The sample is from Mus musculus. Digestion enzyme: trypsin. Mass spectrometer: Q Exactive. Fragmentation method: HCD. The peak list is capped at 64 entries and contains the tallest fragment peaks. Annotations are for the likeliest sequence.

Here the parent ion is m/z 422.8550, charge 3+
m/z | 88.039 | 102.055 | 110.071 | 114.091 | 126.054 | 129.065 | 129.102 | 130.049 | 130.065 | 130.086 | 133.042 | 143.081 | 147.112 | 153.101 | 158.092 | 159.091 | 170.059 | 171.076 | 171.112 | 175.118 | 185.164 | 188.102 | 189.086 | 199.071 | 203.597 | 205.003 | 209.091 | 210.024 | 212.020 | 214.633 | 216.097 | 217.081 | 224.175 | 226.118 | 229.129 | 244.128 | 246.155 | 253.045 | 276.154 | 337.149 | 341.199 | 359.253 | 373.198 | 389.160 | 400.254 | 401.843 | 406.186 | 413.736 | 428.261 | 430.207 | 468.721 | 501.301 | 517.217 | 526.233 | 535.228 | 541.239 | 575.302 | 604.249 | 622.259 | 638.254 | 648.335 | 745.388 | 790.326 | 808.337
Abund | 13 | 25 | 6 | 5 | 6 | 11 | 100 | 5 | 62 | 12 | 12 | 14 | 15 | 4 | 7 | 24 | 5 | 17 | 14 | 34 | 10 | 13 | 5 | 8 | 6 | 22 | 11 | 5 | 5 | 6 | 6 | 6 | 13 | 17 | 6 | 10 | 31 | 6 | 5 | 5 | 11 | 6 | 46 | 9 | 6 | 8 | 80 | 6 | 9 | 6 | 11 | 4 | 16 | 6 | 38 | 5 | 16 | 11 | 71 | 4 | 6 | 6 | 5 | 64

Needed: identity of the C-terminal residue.
Arginine, symbol R.

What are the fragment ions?
175.12 (y1 +R) | 246.16 (y2 +A) | 406.19 (y3 +C(cam)) | 203.60 (y3^2+) | 535.23 (y4 +E) | 622.26 (y5 +S) | 808.34 (y6 +W) | 468.72 (y7^2+ +K) | 526.23 (y8^2+ +D) | 216.10 (b2 +NT) | 158.09 (y1-NH3) | 229.13 (y2-NH3) | 389.16 (y3-NH3) | 517.22 (y4-H2O) | 604.25 (y5-H2O) | 790.33 (y6-H2O) | 199.07 (b2-NH3) | 188.10 (a2) | 189.09 (internal-TD-CO) | 217.08 (internal-TD) | 244.13 (internal-DK) | 430.21 (internal-DKW) | 88.04 (immonium D) | 102.06 (immonium E) | 133.04 (immonium C(cam)) | 159.09 (immonium W)

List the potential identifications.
{"NTDKWSEC(cam)AR": 0.99}
Probably co-isolated: VPM(ox)TPGVK (2+), giving 147.11 (y1) | 400.25 (y4) | 501.30 (y5) | 648.34 (y6) | 745.39 (y7)